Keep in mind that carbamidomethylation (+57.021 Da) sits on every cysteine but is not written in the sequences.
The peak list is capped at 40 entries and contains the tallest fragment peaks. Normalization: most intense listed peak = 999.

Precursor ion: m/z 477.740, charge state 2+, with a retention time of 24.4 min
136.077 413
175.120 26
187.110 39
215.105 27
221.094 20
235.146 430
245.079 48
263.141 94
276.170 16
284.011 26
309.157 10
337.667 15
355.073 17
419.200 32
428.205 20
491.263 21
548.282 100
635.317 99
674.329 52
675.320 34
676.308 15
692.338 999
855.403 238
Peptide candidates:
#1 VYGSGSQTR (almost certain)
Modifications: none
Elemental formula: C39H63N13O15
Source protein: UDP-glucuronic acid decarboxylase 1 (UXS1, Q8NBZ7)
Location: 289-297
Protein's organism: Homo sapiens
Neutral mass: 953.465 Da
Residues whose order the peaks leave open: S6-Q7
Ions assigned:
136.077 413 imm(Y)
175.120 26 y1
187.110 39 ?
215.105 27 ?
221.094 20 int. YG
235.146 430 a2
245.079 48 ?
263.141 94 b2
276.170 16 y2
284.011 26 ?
309.157 10 y6-18(2+)
337.667 15 y7-18(2+)
355.073 17 ?
419.200 32 y8-18(2+)
428.205 20 y8(2+)
491.263 21 y4
548.282 100 y5
635.317 99 y6
674.329 52 y7-18
675.320 34 ?
676.308 15 ?
692.338 999 y7
855.403 238 y8

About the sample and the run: This sample is of Homo sapiens origin. Dissociation method: HCD.